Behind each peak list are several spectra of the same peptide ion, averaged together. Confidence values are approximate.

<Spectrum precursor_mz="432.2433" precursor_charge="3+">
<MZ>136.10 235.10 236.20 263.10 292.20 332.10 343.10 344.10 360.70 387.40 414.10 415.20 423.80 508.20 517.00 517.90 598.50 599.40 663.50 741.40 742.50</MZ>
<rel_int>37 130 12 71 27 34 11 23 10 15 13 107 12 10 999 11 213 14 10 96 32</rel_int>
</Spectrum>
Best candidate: VYYKPEQVIR (90%)
Modifications: none; Calculated mass: 1293.7081 Da; Explained intensity: 84%; Backbone bonds with an ion: 3 of 9; Source protein: Eukaryotic translation initiation factor 3 subunit C (nip1, O14164); Location: 517-526; Residues whose order the peaks leave open: Y3-K4, P5-R10
Matched peaks: y6 = 741.40 | y8^2+ = 517.00 | y9^2+ = 598.50 | b2 = 263.10 | a2 = 235.10 | Y immonium = 136.10 | y6 M+1 = 742.50

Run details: The sample is from Schizosaccharomyces pombe. Fragmentation technique: CID. MS2 resolution: low (0.5 m/z tolerance).